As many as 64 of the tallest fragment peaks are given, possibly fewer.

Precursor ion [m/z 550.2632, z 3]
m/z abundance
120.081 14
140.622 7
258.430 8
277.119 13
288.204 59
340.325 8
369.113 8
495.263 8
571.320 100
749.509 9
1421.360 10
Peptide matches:
#1 FEEWWNSVPADLR [very likely]
Mods: none; Formula: C77H105N19O22; Error: -0.2 ppm; Share of listed intensity explained: 76%; Neutral mass: 1647.768 Da
Identified fragments: 120.081 immonium F, 277.119 b2, 288.204 y2, 571.320 y5

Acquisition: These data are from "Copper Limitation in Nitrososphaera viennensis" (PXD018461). The origin of the sample is Nitrososphaera viennensis EN76. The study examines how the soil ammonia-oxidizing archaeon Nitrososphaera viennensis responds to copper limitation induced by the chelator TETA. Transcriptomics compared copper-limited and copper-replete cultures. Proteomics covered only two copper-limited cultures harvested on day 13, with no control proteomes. Experimental condition: strain: EN76; material: cells; treatment: copper limitation (TETA chelator); time: 13 days; extract: TRIzol protein extract. Protease used: trypsin. Mass spectrometer: Q Exactive Plus. Processing: isotope clusters collapsed and converted to charge 1; other peaks left as measured.